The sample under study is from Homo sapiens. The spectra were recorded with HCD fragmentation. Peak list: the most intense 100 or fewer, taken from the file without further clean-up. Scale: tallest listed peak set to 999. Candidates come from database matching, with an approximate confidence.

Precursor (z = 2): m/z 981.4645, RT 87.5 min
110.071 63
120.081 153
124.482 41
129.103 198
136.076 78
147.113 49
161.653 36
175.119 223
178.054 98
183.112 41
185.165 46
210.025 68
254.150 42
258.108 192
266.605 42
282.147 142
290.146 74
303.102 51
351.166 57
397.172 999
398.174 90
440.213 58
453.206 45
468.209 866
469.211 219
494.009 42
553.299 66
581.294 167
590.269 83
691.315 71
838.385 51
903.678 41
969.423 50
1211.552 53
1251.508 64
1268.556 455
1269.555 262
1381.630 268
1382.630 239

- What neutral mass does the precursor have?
  The calculation (m/z − 1.00728) × 2 returns 1960.914 Da.

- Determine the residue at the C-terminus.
  The residue is arginine (R).

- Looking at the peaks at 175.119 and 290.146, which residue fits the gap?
  The observed gap, 115.027, agrees with the residue mass of aspartate (D), 115.027.

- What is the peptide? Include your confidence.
  [Gln->pyro-Glu]-QVADAILGNQMFTHYDR [0.99]

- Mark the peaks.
  imm. H at 110.071, imm. F at 120.081, imm. Y at 136.076, y1 at 175.119, a2 at 183.112, a3 at 254.150, ADA internal at 258.108, b3 at 282.147, y2 at 290.146, b4 at 397.172, b4 M+1 at 398.174, a5 at 440.213, y3 at 453.206, b5 at 468.209, b5 M+1 at 469.211, a6 at 553.299, b6 at 581.294, y4 at 590.269, y5 at 691.315, y6 at 838.385, y7 at 969.423, y10-NH3 at 1251.508, y10 at 1268.556, y10 M+1 at 1269.555, y11 at 1381.630, y11 M+1 at 1382.630

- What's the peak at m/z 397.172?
  At m/z 397.172: b4, corresponding to the first 4 residues (QVAD), charge 1+.

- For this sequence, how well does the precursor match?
  The expected m/z is 981.4623, making the error +2.2 ppm.